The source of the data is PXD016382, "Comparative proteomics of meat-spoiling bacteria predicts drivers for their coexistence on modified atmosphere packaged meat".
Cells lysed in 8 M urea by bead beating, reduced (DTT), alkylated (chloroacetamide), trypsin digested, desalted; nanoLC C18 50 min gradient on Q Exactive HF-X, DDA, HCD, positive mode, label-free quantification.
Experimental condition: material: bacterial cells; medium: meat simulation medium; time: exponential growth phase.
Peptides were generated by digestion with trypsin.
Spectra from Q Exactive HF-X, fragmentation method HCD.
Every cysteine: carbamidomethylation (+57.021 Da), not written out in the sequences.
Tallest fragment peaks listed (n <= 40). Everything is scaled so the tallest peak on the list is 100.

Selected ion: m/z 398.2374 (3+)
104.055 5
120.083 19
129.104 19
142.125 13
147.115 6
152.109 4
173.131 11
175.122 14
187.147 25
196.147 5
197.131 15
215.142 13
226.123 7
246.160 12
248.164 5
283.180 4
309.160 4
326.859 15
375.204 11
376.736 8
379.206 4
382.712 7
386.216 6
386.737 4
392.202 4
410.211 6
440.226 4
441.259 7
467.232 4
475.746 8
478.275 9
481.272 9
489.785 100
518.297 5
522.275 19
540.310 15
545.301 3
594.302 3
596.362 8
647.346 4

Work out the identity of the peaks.
175.122 [y1]; 187.147 [a2]; 197.131 [b2-H2O]; 215.142 [b2]; 326.859 [y8+++]; 376.736 [y6++]; 386.216 [y3]; 441.259 [y7++]; 481.272 [y8-NH3++]; 489.785 [y8++]; 540.310 [y9++]; 596.362 [y5]

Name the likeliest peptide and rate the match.
ITPERPLPNR
Match confidence: high